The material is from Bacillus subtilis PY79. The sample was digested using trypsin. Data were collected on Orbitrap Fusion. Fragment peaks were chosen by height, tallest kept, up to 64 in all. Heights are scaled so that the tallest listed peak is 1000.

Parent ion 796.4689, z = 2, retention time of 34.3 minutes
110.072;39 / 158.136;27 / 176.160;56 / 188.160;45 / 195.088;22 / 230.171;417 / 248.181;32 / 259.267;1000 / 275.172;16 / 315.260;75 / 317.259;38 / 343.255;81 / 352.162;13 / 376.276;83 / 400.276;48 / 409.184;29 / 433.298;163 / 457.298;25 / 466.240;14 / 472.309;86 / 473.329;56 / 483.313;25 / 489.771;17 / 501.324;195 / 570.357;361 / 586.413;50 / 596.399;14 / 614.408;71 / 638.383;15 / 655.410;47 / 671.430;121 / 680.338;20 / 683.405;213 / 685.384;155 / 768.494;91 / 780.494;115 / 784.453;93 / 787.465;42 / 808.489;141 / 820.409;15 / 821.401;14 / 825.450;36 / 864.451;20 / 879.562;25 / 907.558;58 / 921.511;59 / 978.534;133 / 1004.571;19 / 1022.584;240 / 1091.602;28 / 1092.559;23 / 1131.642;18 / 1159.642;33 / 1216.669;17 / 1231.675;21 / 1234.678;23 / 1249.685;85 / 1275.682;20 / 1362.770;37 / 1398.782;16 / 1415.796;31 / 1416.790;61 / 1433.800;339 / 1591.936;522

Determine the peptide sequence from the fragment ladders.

Given a precursor m/z of 796.4689 and a charge of 2+, the neutral mass equals 1590.923 Da.

y ladder from the C-terminus, baseline water + proton = 19.018:
y1 376.276: +357.258 = K(+229.16)
y2 433.298: +57.022 = G
y3 570.357: +137.059 = H
y4 685.384: +115.027 = D
y5 784.453: +99.069 = V
y6 921.511: +137.058 = H
y7 978.534: +57.023 = G
y 1249.685: +271.151 = an unresolved gap
Going from the last y ion to the whole peptide (MH+): 342.25 = L/I with the terminal +229.16

b ions: N-terminus first, starting mass one proton (1.007):
b1 343.255: +342.248 = L/I with the terminal +229.16
b2 400.276: +57.021 = G
b3 501.324: +101.048 = T
b4 614.408: +113.084 = L/I
b5 671.430: +57.022 = G
b6 808.489: +137.059 = H
b7 907.558: +99.069 = V
b8 1022.584: +115.026 = D
b9 1159.642: +137.058 = H
b10 1216.669: +57.027 = G
Final b -> MH+ less water: 357.25 = K(+229.16)

The peptide in the match is [TMT6plex]-IGTIGHVDHGK[TMT6plex], at 1590.925 Da by calculation. The mass differences alone cannot distinguish L from I.

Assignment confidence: 99%
Fragment matches: precursor (1591.936), whole tag (230.171), y3 (570.357), b8 (1022.584), b3 (501.324), y2 (433.298), y4 (685.384), b6 (808.489), y7 (978.534), b5 (671.430), a6 (780.494), y5 (784.453), y10 (1249.685), y1 (376.276), b1 (343.255), a1 (315.260), b4 (614.408), y6 (921.511), b7 (907.558), a3 (473.329), a4 (586.413), b2 (400.276), precursor-H2O^2 (787.465), immonium H (110.072), b9 (1159.642), int(GHVD) (409.184), b3-H2O (483.313), a7 (879.562), int(GH) (195.088), y10-H2O (1231.675), b8-H2O (1004.571), a9 (1131.642), b10 (1216.669), y7^2 (489.771), b4-H2O (596.399), int(HVD) (352.162)